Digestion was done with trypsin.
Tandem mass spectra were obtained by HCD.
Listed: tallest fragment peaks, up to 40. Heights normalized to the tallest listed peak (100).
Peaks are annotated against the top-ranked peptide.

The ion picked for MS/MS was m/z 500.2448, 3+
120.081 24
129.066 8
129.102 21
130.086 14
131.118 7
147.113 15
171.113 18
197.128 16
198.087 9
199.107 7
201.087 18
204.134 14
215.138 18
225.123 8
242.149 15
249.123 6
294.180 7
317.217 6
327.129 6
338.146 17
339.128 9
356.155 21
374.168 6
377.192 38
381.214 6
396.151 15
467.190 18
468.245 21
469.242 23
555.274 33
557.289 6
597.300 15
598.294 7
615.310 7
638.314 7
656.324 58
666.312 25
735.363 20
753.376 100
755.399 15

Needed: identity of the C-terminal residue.
Lysine, written K.

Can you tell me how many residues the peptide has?
15 residues.

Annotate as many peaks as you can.
- y(7), 753.376
- y(6), 656.324
- y(7)(2+), 377.192
- y(5), 555.274
- F immonium, 120.081
- y(4), 468.245
- y(1)-H2O, 129.102
- y(7)-H2O, 735.363
- internal PT-CO, 171.113
- b(2), 242.149
- y(1), 147.113
- b(7)-H2O, 597.300
- y(1)-NH3, 130.086
- internal AG, 129.066
- b(2)-NH3, 225.123
- internal PT, 199.107
- y(6)-H2O, 638.314
- b(7), 615.310
- y(2), 294.180
- y(3), 381.214

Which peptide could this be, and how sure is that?
LQSAGSAMPTSSSFK (99%)

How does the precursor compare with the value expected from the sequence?
We calculate m/z 500.2451, so the error is -0.5 ppm.

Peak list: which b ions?
b2 and b7.